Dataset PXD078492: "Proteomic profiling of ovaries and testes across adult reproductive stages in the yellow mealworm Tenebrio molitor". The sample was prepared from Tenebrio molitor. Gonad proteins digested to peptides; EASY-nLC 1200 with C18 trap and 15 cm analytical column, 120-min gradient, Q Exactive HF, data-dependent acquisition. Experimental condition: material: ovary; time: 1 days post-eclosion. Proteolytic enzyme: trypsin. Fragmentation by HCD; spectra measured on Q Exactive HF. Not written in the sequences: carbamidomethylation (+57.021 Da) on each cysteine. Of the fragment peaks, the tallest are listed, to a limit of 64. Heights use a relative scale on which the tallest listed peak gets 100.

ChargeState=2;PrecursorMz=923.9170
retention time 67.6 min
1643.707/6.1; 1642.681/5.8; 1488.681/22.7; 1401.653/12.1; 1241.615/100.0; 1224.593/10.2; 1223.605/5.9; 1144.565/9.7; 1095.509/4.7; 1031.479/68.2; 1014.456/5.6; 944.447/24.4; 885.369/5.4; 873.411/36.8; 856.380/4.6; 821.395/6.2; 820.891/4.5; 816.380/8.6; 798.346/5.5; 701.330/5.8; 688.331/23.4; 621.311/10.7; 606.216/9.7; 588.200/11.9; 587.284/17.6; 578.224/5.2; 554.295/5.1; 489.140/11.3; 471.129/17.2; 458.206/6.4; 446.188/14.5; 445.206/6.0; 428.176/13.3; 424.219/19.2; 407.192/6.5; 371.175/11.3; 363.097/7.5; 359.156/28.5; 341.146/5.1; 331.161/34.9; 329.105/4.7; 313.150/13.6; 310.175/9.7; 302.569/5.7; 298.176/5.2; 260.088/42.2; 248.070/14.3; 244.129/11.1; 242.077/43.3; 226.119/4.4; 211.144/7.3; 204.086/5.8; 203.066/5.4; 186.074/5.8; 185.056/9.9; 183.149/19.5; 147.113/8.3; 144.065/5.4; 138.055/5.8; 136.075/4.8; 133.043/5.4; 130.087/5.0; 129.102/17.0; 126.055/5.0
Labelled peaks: 147.113 (y1 +K) | 310.175 (y2 +Y) | 424.219 (y3 +N) | 587.284 (y4 +Y) | 688.331 (y5 +T) | 816.380 (y6 +Q) | 873.411 (y7 +G) | 944.447 (y8 +A) | 1031.479 (y9 +S) | 1144.565 (y10 +I) | 1241.615 (y11 +P) | 621.311 (y11^2) | 1401.653 (y12 +C) | 701.330 (y12^2) | 1488.681 (y13 +S) | 203.066 (b2 +DS) | 260.088 (b3 +G) | 359.156 (b4 +V) | 446.188 (b5 +S) | 606.216 (b6 +C) | 129.102 (y1-H2O) | 130.087 (y1-NH3) | 407.192 (y3-NH3) | 856.380 (y7-NH3) | 1014.456 (y9-NH3) | 1223.605 (y11-H2O) | 1224.593 (y11-NH3) | 185.056 (b2-H2O) | 242.077 (b3-H2O) | 341.146 (b4-H2O) | 428.176 (b5-H2O) | 798.346 (b8-H2O) | 885.369 (b9-H2O) | 331.161 (a4) | 578.224 (a6) | 183.149 (PI-CO internal) | 211.144 (PI internal) | 226.119 (SGV-H2O internal) | 244.129 (SGV internal) | 248.070 (SC internal) | 298.176 (PIS internal) | 371.175 (CPI internal) | 458.206 (SCPI internal) | 554.295 (PISAGQ internal) | 133.043 (Imm-C(cam)) | 136.075 (Imm-Y)
Best match: DSGVSCPISAGQTYNYK
Chance of being right: 0.99
Modified residues: only the fixed ones
Theoretical neutral mass: 1845.8203 Da
Mass error: -0.5 ppm
Share of listed intensity explained: 85%
Bond coverage: 15 of 16
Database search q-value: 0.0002
From protein: MD-2-related lipid-recognition domain-containing protein (GEV33_011342, A0A8J6H455)
Location: 90-106
Neutral mass: 1845.819 Da